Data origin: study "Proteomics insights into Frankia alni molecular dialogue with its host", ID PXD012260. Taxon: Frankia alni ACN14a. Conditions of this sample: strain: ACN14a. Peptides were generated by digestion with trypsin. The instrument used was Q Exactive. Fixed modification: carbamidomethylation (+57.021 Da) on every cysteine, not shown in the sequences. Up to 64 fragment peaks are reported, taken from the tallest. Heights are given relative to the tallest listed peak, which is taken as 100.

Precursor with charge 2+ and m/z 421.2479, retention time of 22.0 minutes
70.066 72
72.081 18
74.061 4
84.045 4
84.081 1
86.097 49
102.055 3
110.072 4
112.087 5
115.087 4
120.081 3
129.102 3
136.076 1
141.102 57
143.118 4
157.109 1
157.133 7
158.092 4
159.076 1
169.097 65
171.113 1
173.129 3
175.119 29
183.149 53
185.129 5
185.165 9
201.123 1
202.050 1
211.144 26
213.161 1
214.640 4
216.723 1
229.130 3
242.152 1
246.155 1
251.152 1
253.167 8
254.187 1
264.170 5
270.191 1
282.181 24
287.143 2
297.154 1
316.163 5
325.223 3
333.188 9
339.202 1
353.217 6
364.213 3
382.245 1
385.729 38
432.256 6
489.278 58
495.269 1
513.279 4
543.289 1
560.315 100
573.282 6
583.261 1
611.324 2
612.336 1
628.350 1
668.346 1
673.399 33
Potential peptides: {"APLAGVSAR": 0.99}
PTMs: none
Monoisotopic mass: 840.4818 Da
Error: -0.6 ppm
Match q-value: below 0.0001
Protein match: Peptidase (FRAAL0640, Q0RSY9)
Organism: Frankia alni
Measured neutral mass: 840.481 Da
Order not shown by the fragments: none
Assignments:
70.066 72 imm. P
72.081 18 imm. V
74.061 4 unassigned
84.045 4 unassigned
84.081 1 unassigned
86.097 49 imm. L/I
102.055 3 unassigned
110.072 4 unassigned
112.087 5 imm. R-NH3
115.087 4 unassigned
120.081 3 unassigned
129.102 3 unassigned
136.076 1 unassigned
141.102 57 a2
143.118 4 unassigned
157.109 1 y1-H2O
157.133 7 int. LA-CO
158.092 4 y1-NH3
159.076 1 int. SA
169.097 65 b2
171.113 1 unassigned
173.129 3 unassigned
175.119 29 y1
183.149 53 int. PL-CO
185.129 5 int. LA
185.165 9 unassigned
201.123 1 unassigned
202.050 1 unassigned
211.144 26 int. PL
213.161 1 unassigned
214.640 4 unassigned
216.723 1 unassigned
229.130 3 y2-NH3
242.152 1 int. LAG
246.155 1 y2
251.152 1 unassigned
253.167 8 unassigned
254.187 1 a3
264.170 5 b3-H2O
270.191 1 unassigned
282.181 24 b3
287.143 2 unassigned
297.154 1 unassigned
316.163 5 y3-NH3
325.223 3 a4
333.188 9 y3
339.202 1 int. PLAG
353.217 6 b4
364.213 3 unassigned
382.245 1 unassigned
385.729 38 y8²⁺
432.256 6 y4
489.278 58 y5
495.269 1 unassigned
513.279 4 unassigned
543.289 1 y6-NH3
560.315 100 y6
573.282 6 unassigned
583.261 1 unassigned
611.324 2 unassigned
612.336 1 unassigned
628.350 1 unassigned
668.346 1 unassigned
673.399 33 y7